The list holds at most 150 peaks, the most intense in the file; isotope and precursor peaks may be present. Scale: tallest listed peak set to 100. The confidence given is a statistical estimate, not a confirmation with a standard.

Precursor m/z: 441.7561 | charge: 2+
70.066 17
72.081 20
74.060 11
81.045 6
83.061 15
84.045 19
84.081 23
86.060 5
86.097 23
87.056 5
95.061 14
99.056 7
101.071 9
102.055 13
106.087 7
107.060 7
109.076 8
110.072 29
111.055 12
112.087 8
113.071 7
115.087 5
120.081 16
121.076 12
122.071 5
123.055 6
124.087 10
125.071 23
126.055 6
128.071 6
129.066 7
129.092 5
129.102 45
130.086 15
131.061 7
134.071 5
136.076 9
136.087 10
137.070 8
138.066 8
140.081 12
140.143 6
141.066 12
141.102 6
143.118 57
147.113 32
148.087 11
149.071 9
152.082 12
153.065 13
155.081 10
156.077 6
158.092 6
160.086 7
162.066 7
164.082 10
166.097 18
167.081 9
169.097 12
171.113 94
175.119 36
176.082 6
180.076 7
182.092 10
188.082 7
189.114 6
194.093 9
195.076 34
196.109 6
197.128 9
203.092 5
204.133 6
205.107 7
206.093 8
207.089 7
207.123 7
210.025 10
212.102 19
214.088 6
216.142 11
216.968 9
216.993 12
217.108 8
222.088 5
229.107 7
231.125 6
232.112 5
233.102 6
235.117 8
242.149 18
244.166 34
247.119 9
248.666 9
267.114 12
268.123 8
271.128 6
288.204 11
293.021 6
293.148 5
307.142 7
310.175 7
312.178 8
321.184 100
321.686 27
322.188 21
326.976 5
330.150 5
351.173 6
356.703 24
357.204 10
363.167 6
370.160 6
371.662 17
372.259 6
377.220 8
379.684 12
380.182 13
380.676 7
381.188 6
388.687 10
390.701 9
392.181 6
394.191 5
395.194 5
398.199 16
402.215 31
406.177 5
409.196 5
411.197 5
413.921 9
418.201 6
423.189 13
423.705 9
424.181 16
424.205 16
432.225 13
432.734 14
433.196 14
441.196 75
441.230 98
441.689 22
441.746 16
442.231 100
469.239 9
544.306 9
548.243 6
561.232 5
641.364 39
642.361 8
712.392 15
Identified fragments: 147.113: y1 +K, 244.166: y2 +P, 372.259: y3 +K, 544.306: y5 +GD, 641.364: y6 +P, 321.184: y6²⁺, 712.392: y7 +A, 356.703: y7²⁺, 171.113: b2 +AV, 242.149: b3 +A, 129.102: y1-H2O, 130.086: y1-NH3, 312.178: y6-H2O²⁺, 143.118: a2, 70.066: imm. P, 72.081: imm. V, 84.081: imm. K-NH3, 321.686: y6²⁺+i, 322.188: y6²⁺+2i, 357.204: y7²⁺+i, 642.361: y6+i
Proposed peptide: AVAPGDKPK (very strong, 98%)
Modifications: none; Molecular formula: C39H67N11O12; Theoretical neutral mass: 881.4971 Da; Precursor mass error: +0.7 ppm; Explained intensity: 29%; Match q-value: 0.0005; Protein match: Anion exchange protein 2 (Slc4a2, P13808); Organism: Mus musculus

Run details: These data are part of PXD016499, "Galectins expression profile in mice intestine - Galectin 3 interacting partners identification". Sample organism: Mus musculus. Experimental condition: strain: C57BL/6; material: jejunum enterocytes. Digestion: trypsin. Tandem mass spectra were obtained by HCD.